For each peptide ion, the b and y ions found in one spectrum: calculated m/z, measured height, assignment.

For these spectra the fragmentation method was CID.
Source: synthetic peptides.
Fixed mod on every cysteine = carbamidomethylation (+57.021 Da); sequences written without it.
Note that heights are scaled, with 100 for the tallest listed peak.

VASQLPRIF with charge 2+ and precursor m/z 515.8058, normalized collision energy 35
m=166.086 i=5 (y1)
m=171.113 i=7 (b2)
m=258.145 i=4 (b3)
m=266.666 i=1 (y4++)
m=279.170 i=3 (y2)
m=323.208 i=1 (y5++)
m=376.724 i=3 (b7++)
m=386.203 i=7 (b4)
m=387.237 i=3 (y6++)
m=430.753 i=48 (y7++)
m=433.266 i=22 (b8++)
m=435.271 i=3 (y3)
m=466.272 i=5 (y8++)
m=499.287 i=50 (b5)
m=532.324 i=100 (y4)
m=596.340 i=2 (b6)
m=645.408 i=28 (y5)
m=752.441 i=5 (b7)
m=773.467 i=8 (y6)
m=860.499 i=19 (y7)
m=865.525 i=7 (b8)
m=931.536 i=2 (y8)

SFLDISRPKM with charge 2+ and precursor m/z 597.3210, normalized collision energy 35
m=235.108 i=48 (b2)
m=278.153 i=4 (y2)
m=348.192 i=13 (b3)
m=366.215 i=6 (y6++)
m=375.206 i=34 (y3)
m=410.222 i=9 (b7++)
m=423.729 i=11 (y7++)
m=463.219 i=40 (b4)
m=480.271 i=91 (y8++)
m=522.795 i=12 (b9++)
m=531.307 i=50 (y4)
m=553.805 i=17 (y9++)
m=576.303 i=18 (b5)
m=618.339 i=100 (y5)
m=663.335 i=5 (b6)
m=731.423 i=63 (y6)
m=819.436 i=70 (b7)
m=846.450 i=94 (y7)
m=916.489 i=2 (b8)
m=959.534 i=47 (y8)
m=1044.584 i=6 (b9)

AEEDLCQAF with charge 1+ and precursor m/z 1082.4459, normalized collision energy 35
m=330.130 i=1 (b3)
m=365.182 i=1 (y3)
m=445.157 i=1 (b4)
m=525.213 i=8 (y4)
m=558.241 i=3 (b5)
m=638.297 i=1 (y5)
m=718.271 i=12 (b6)
m=753.324 i=2 (y6)
m=846.330 i=21 (b7)
m=882.366 i=9 (y7)
m=917.367 i=100 (b8)
m=1011.409 i=1 (y8)

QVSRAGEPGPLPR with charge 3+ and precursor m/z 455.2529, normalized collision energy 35
m=136.589 i=1 (y2++)
m=175.119 i=1 (y1)
m=193.132 i=1 (y3++)
m=228.134 i=1 (b2)
m=236.137 i=1 (b4++)
m=241.658 i=7 (y4++)
m=270.169 i=1 (y5++)
m=271.656 i=1 (b5++)
m=272.172 i=2 (y2)
m=300.167 i=1 (b6++)
m=315.166 i=1 (b3)
m=318.695 i=100 (y6++)
m=364.688 i=4 (b7++)
m=383.216 i=2 (y7++)
m=385.256 i=1 (y3)
m=411.727 i=1 (y8++)
m=413.214 i=1 (b8++)
m=441.725 i=4 (b9++)
m=447.246 i=6 (y9++)
m=471.267 i=1 (b4)
m=482.309 i=13 (y4)
m=490.251 i=1 (b10++)
m=525.296 i=5 (y10++)
m=539.330 i=5 (y5)
m=542.305 i=1 (b5)
m=546.793 i=1 (b11++)
m=568.812 i=20 (y11++)
m=599.326 i=2 (b6)
m=618.346 i=2 (y12++)
m=636.383 i=18 (y6)
m=728.369 i=8 (b7)
m=765.425 i=1 (y7)
m=822.447 i=1 (y8)
m=825.421 i=1 (b8)
m=882.443 i=1 (b9)
m=893.484 i=1 (y9)